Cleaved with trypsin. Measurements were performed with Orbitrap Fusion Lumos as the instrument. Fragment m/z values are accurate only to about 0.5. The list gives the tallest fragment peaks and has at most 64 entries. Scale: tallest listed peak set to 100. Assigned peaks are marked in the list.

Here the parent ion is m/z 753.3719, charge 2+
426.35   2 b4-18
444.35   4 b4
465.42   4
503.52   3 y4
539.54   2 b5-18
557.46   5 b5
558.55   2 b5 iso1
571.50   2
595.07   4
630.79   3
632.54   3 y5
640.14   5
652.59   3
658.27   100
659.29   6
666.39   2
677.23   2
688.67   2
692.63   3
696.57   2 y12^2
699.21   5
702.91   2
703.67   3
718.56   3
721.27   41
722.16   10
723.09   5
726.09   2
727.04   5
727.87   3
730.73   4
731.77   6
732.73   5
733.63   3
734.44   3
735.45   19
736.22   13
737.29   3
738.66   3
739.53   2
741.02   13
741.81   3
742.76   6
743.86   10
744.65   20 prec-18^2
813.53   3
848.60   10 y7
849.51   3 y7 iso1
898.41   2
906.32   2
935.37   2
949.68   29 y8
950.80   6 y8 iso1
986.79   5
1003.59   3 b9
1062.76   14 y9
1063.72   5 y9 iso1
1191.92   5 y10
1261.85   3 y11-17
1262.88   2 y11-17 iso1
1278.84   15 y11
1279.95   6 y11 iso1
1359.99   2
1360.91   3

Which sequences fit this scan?
  NLSEITTDEDLQK	secure, 99%

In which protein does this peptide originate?
Polyadenylate-binding protein (SELMODRAFT_269256, D8SVF1), residues 198 to 210.

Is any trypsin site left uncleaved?
None present.

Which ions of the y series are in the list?
y4, y5, y7, y8, y9, y10, y11 and y12.